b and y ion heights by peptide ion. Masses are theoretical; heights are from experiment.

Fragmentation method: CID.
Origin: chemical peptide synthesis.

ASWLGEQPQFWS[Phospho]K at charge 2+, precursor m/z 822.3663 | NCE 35
314.111	40	y2
345.156	150	b3
436.689	20	y6(2+)
458.240	150	b4
500.190	50	y3
515.261	30	b5
644.304	210	b6
647.259	120	y4
650.292	50	y10(2+)
743.332	370	y11(2+)
772.362	999	b7
775.317	90	y5
786.848	70	y12(2+)
872.370	949	y6
997.474	80	b9
1000.429	40	y7
1129.471	20	y8
1144.542	210	b10
1186.493	460	y9
1299.577	130	y10
1330.621	80	b11

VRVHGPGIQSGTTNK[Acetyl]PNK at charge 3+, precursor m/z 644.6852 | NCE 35
246.656	20	b4(2+)
256.177	50	b2
261.156	40	y2
275.166	30	b5(2+)
321.682	20	y5(2+)
323.693	70	b6(2+)
352.204	180	b7(2+)
355.245	80	b3
358.208	300	y3
372.206	40	y6(2+)
408.746	390	b8(2+)
422.730	40	y7(2+)
451.241	30	y8(2+)
472.775	999	b9(2+)
492.304	480	b4
494.757	80	y9(2+)
516.291	270	b10(2+)
528.314	130	y4
544.802	170	b11(2+)
549.326	380	b5
558.786	250	y10(2+)
595.325	240	b12(2+)
615.328	70	y11(2+)
692.365	190	y13(2+)
702.871	100	b14(2+)
703.400	140	b7
720.876	410	y14(2+)
743.405	220	y6
787.924	839	b15(2+)
789.405	210	y15(2+)
816.484	340	b8
836.450	20	b16(2+)
838.939	80	y16(2+)
844.452	180	y7
893.471	160	b17(2+)
901.474	380	y8
916.990	40	y17(2+)
944.542	80	b9
988.506	569	y9
1031.574	30	b10
1088.596	10	b11
1116.564	150	y10
1189.644	10	b12
1229.648	10	y11

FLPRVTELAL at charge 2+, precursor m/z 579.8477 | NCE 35
203.139	50	y2
261.160	80	b2
316.223	20	y3
358.213	50	b3
445.266	40	y4
449.771	240	y8(2+)
478.782	160	b8(2+)
506.314	40	y9(2+)
514.314	999	b4
546.313	40	y5
613.382	20	b5
714.430	50	b6
801.483	20	y7
843.472	80	b7
898.536	260	y8
956.556	150	b8
1027.594	80	b9

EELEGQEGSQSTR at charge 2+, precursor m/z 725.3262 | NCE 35
259.092	70	b2
276.167	70	y2
363.199	280	y3
372.177	60	b3
446.710	20	y8(2+)
475.220	50	y9(2+)
491.257	210	y4
501.219	110	b4
539.742	190	y10(2+)
558.241	40	b5
578.289	220	y5
596.284	450	y11(2+)
635.311	849	y6
660.805	50	y12(2+)
686.299	140	b6
764.353	699	y7
815.342	170	b7
872.363	50	b8
892.412	160	y8
949.433	999	y9
959.395	50	b9
1078.476	250	y10
1087.454	100	b10
1174.486	40	b11
1191.560	90	y11
1275.534	30	b12

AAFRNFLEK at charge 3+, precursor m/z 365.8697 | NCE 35
143.081	60	b2
354.185	20	b6(2+)
389.239	50	y3
403.730	20	y6(2+)
477.264	999	y7(2+)
512.782	120	y8(2+)

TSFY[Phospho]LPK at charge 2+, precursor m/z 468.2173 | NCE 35
189.087	240	b2
244.166	60	y2
336.155	10	b3
357.250	40	y3
374.177	200	y5(2+)
417.694	70	y6(2+)
579.185	30	b4
600.279	220	y4
692.269	30	b5
747.348	999	y5
834.380	50	y6

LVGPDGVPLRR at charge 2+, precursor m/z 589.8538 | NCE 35
175.119	80	y1
213.160	60	b2
270.181	200	b3
331.220	20	y2
349.227	999	y6(2+)
367.234	40	b4
406.741	20	y7(2+)
444.304	30	y3
455.267	110	y8(2+)
482.261	260	b5
483.778	460	y9(2+)
502.798	10	b10(2+)
533.312	140	y10(2+)
539.282	20	b6
541.357	280	y4
638.351	50	b7
640.425	20	y5
697.447	539	y6
848.488	10	b9
966.548	20	y9
1004.589	130	b10

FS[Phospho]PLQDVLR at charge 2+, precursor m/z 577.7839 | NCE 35
175.119	50	y1
288.203	90	y2
315.074	410	b2
315.682	40	y5(2+)
372.224	20	y6(2+)
387.271	210	y3
412.127	20	b3
420.751	470	y7(2+)
502.298	500	y4
504.250	90	y8(2+)
525.211	110	b4
630.357	250	y5
653.269	80	b5
743.441	90	y6
768.296	70	b6
840.494	999	y7
867.365	20	b7
980.449	40	b8
1007.492	50	y8

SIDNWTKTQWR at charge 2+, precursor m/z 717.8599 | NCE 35
316.150	40	b3
361.198	160	y2
410.227	10	y6(2+)
430.193	60	b4
489.257	260	y3
503.267	110	y7(2+)
537.764	20	b9(2+)
560.288	440	y8(2+)
590.305	899	y4
616.273	190	b5
617.802	480	y9(2+)
674.344	100	y10(2+)
819.447	999	y6
845.415	30	b7
946.463	100	b8
1005.526	260	y7
1074.521	70	b9
1119.569	70	y8
1234.596	120	y9
1260.601	40	b10

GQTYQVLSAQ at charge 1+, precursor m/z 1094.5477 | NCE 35
418.230	10	y4
517.298	50	y5
578.257	20	b5
645.357	60	y6
677.325	190	b6
790.409	360	b7
808.420	50	y7
877.441	360	b8
909.468	40	y8
948.479	999	b9